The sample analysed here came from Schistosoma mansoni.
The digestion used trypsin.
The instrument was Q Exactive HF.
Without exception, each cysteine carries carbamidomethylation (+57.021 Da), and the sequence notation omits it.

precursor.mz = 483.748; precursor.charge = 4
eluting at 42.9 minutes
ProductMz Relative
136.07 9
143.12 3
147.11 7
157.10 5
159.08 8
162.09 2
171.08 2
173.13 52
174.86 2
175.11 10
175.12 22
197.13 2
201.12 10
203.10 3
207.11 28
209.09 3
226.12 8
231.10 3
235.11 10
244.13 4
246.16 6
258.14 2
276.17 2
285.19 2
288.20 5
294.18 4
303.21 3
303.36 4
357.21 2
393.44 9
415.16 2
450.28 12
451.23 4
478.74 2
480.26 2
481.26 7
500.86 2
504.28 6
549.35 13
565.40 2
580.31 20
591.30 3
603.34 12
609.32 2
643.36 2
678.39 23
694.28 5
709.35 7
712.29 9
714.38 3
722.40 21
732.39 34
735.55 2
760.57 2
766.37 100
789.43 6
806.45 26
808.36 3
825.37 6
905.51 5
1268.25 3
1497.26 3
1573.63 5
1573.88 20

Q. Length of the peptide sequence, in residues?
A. Peptide length = 16 residues.

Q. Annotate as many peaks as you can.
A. 175.12: y(1); 303.21: y(2); 450.28: y(3); 549.35: y(4); 678.39: y(5); 806.45: y(6); 905.51: y(7); 203.10: b(2); 789.43: y(6)-17; 175.11: a(2); 504.28: int(EVFK)

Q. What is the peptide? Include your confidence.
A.
1. TTTDQHTEIVQEVFKR [0.99]

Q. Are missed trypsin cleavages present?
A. The count is 1, after K15.